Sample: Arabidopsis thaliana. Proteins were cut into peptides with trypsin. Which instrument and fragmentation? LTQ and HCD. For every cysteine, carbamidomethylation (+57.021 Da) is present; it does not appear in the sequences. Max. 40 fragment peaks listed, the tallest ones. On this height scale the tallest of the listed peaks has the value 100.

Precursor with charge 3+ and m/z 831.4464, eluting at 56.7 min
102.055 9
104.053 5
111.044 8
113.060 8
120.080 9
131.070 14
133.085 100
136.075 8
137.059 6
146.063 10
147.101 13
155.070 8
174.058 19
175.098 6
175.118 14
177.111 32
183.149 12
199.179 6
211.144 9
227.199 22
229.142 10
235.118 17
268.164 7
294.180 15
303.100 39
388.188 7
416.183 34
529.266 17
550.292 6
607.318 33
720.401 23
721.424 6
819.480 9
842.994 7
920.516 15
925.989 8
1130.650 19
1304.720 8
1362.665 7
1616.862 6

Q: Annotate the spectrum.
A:
303.10  b2
416.18  b3
607.32  y5
720.40  y6
174.06  b1
1130.65  y10
235.12  PH internal
529.27  b4
920.52  y8
175.12  y1
183.15  LP-28 internal
146.06  a1
102.06  immonium E
211.14  LP internal
120.08  immonium F
925.99  y17(2+)
388.19  a3
1362.67  b12
1616.86  y15
550.29  y4
104.05  immonium M

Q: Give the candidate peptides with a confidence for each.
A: (+42.01)-MELLLPHPSNSTPLTVLGFLDR - near certain, 99%

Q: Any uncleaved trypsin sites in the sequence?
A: Missed cleavages: none.

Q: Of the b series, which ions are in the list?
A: b1, b2, b3, b4 and b12.

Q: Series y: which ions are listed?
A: y1, y4, y5, y6, y8, y10, y15 and y17.

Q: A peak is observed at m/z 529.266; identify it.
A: m/z 529.266 is b4: the first 4 residues (MELL), charge 1+.